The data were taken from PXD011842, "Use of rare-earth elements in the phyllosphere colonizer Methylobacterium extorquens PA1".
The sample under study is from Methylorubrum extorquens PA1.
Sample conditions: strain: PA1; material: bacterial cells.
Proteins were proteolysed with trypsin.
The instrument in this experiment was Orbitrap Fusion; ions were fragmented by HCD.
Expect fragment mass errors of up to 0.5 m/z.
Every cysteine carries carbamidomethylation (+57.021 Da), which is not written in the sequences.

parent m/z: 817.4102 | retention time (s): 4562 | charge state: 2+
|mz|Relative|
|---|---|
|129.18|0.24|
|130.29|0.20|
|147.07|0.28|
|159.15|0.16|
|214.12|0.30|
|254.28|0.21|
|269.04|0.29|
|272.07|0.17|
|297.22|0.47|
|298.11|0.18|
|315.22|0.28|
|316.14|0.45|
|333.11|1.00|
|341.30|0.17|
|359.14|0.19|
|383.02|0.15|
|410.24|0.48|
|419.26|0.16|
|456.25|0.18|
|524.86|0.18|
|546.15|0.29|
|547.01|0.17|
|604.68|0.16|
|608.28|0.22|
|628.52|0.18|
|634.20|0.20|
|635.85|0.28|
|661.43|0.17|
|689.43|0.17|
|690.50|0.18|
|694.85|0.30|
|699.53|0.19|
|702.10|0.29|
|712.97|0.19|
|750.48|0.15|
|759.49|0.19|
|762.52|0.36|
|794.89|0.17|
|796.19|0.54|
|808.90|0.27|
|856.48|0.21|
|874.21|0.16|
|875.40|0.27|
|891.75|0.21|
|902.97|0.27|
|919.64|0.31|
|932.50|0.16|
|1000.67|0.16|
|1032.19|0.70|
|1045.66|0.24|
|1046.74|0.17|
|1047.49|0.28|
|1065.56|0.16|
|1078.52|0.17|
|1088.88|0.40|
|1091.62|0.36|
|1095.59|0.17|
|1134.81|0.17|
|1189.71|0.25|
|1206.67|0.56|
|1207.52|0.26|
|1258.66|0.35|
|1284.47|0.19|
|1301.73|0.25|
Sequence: (carb)-GLTLDTDLKADDWK
Match confidence: 80%
Annotation: 333.11 (y(2)) | 1206.67 (y(10)) | 410.24 (b(4)-H2O) | 297.22 (b(3)-H2O) | 316.14 (y(2)-NH3) | 1091.62 (y(9)) | 762.52 (y(6)) | 214.12 (b(2)) | 546.15 (y(4)-NH3 or y(9)(2+)) | 147.07 (y(1)) | 315.22 (b(3)) | 875.40 (y(7)) | 1207.52 (y(10) isotope) | 1301.73 (b(12)) | 129.18 (y(1)-H2O) | 634.20 (y(5)) | 759.49 (b(7)) | 159.15 (Imm-W) | 1000.67 (b(9))